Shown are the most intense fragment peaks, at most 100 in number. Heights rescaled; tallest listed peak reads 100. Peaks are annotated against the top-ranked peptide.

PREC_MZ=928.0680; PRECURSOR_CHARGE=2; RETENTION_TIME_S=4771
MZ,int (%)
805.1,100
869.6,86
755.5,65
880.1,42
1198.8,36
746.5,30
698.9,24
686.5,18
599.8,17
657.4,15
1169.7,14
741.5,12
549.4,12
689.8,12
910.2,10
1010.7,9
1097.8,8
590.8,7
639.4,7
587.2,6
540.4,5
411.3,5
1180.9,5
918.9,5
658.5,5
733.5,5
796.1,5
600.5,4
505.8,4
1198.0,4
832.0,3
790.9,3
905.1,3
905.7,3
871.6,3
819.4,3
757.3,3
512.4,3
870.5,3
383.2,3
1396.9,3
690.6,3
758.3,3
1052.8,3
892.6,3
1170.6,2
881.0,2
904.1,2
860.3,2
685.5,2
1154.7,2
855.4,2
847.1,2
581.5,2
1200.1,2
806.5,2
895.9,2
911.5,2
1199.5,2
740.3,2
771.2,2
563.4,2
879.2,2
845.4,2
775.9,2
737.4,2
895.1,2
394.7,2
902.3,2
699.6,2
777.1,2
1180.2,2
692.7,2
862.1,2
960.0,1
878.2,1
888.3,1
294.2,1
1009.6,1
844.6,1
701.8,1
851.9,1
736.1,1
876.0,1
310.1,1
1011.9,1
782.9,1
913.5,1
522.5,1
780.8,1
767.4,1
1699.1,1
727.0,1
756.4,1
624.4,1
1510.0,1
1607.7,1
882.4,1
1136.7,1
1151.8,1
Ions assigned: 657.4 -> y(6), 1169.7 -> y(11), 686.5 -> b(2), 1010.7 -> b(5), 1097.8 -> b(6), 549.4 -> b(6) 2+, 1198.8 -> b(7), 599.8 -> b(7) 2+, 1396.9 -> b(9), 698.9 -> b(9) 2+, 805.1 -> b(11) 2+, 869.6 -> b(12) 2+, 639.4 -> y(6)-H2O, 746.5 -> b(10)-H2O 2+, 755.5 -> a(3), 1011.9 -> b(5) iso1, 1170.6 -> y(11) iso1
Putative peptide: (tmt)-K(tmt)VPQVSTPTLVEV (prob. 99%)
Mods: a TMT 6/10/11-plex tag on the N-terminus and a TMT 6/10/11-plex tag on K1; Monoisotopic mass: 1854.1232 Da; Error: -0.9 ppm; Share of listed intensity explained: 63%; Backbone bonds with an ion: 7 of 12; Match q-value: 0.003; Observed mass: 1854.121 Da

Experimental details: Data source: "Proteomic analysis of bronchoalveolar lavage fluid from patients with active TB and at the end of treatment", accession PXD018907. Taxon: Homo sapiens. Proteolysis was carried out with trypsin. Precursors were fragmented using CID; instrument: Orbitrap Fusion Lumos. Fragments were measured at unit resolution, so match them within 0.5 m/z.